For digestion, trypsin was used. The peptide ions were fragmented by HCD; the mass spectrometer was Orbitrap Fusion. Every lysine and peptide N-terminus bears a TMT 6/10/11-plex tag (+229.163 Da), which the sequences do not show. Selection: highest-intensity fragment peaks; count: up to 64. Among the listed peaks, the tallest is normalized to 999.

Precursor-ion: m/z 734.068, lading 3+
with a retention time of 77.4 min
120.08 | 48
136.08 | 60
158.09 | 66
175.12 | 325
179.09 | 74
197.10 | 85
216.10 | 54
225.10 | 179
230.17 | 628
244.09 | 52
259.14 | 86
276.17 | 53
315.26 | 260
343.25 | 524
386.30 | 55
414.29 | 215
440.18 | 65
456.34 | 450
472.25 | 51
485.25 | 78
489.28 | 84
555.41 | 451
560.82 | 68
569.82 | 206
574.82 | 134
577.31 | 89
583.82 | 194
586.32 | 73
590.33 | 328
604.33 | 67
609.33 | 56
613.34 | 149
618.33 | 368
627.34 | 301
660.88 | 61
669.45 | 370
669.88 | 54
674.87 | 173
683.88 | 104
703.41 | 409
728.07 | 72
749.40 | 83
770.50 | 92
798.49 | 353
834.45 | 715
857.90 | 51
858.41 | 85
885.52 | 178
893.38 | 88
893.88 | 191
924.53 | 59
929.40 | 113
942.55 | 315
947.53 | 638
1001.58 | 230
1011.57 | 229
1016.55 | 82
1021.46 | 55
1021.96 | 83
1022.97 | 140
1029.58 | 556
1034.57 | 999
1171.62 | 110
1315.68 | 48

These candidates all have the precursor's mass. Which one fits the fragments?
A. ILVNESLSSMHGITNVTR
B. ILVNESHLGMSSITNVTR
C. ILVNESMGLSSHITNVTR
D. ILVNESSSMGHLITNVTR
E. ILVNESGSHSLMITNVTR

Answer: E (ILVNESGSHSLMITNVTR). b and y ions that find a matching peak: 13 for A, 13 for B, 14 for C, 13 for D and 23 for E.

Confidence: almost certain, 99%
Assigned peaks: 158.09 y1-17, 175.12 y1, 197.10 internal SH-28, 216.10 internal TN, 225.10 internal SH, 230.17 whole tag, 244.09 internal NE, 259.14 y2-17, 276.17 y2, 315.26 a1, 343.25 b1, 456.34 b2, 472.25 y4-17, 489.28 y4, 555.41 b3, 574.82 b9-18^2+, 577.31 y10-18^2+, 583.82 b9^2+, 586.32 y10^2+, 590.33 y5, 618.33 b10-18^2+, 627.34 b10^2+, 669.45 b4, 674.87 b11-18^2+, 683.88 b11^2+, 703.41 y6, 728.07 p-18^3+, 749.40 b12^2+, 770.50 a5, 798.49 b5, 834.45 y7, 885.52 b6, 924.53 b7-18, 942.55 b7, 947.53 y8, 1001.58 a8, 1011.57 b8-18, 1016.55 y9-18, 1029.58 b8, 1034.57 y9, 1171.62 y10, 1315.68 y12